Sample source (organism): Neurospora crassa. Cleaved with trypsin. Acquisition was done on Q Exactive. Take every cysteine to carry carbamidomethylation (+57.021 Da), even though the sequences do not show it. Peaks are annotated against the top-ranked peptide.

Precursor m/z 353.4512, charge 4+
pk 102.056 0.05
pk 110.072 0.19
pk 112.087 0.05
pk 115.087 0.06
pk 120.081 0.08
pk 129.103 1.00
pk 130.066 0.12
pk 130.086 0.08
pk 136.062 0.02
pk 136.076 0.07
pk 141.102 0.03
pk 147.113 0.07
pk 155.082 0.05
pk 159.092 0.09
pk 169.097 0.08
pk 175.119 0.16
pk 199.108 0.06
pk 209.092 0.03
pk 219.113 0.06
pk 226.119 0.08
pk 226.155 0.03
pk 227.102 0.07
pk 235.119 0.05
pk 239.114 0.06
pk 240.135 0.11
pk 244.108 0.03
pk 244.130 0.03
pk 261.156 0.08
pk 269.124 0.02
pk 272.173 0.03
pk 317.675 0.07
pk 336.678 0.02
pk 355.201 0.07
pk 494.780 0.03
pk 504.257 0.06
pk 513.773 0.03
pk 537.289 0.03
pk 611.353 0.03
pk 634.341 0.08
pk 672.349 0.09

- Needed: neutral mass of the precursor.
  Take the m/z, subtract 1.00728, multiply what remains by 4, and you get 1409.776 Da.

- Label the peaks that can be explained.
  147.11: y1 +K, 261.16: y2 +N, 504.26: y4 +GW, 672.35: y6 +PA, 336.68: y6(2+), 513.77: y9(2+) +PEK, 611.35: b6, 129.10: y1-H2O, 130.09: y1-NH3, 244.13: y2-NH3, 169.10: b2-NH3, 240.14: b3-NH3, 120.08: b3-H2O(2+), 226.12: PAG internal, 355.20: KPE internal, 102.06: imm E, 159.09: imm W

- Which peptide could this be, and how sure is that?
  KGAKPEKPAGWNK (99%)

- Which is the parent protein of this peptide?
  Nucleolar protein 4 (NCU06217, Q7SBA6), residues 695 to 707.

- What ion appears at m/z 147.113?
  Peak m/z 147.113 -> y1: the last residue (K), charge 1+.

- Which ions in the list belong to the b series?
  b6.

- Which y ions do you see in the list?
  y1, y2, y4, y6 and y9.